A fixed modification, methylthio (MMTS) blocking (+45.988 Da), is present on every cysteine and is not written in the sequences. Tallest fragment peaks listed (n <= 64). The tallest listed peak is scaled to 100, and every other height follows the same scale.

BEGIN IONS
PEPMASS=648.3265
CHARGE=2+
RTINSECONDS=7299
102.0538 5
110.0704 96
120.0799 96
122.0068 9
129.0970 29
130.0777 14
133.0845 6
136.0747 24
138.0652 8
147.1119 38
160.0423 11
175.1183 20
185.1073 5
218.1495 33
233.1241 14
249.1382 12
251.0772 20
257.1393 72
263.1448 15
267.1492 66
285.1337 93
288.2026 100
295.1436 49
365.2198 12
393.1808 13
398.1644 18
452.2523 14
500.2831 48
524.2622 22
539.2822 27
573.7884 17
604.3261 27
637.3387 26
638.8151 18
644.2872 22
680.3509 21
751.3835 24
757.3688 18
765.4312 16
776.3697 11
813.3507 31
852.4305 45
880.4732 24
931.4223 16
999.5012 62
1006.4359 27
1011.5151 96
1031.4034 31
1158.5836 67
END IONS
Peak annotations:
y1: 147.1119
y2: 218.1495
y3: 365.2198
y4: 452.2523
y5: 539.2822
y8: 880.4732
y9: 1011.5151
y10: 1158.5836
b2: 285.1337
b5: 644.2872
b6: 757.3688
b8: 931.4223
b3-H2O: 398.1644
a2: 257.1393
immonium H: 110.0704
immonium F: 120.0799
Proposed sequence: HFMDLISSFAK
Conf.: confident, 99%
PTMs: none; Formula: C60H90N14O16S; Monoisotopic mass: 1294.6380 Da; Matched intensity: 47%; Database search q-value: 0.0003; Residues whose order the peaks leave open: D4-L5

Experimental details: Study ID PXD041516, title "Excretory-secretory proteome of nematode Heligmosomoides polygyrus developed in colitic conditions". Sample: Heligmosomoides polygyrus bakeri. Sample conditions: material: excretory-secretory products; time: L4 stage (6 days post infection). Digestion of the proteins employed trypsin. The instrument used was LTQ Orbitrap Elite.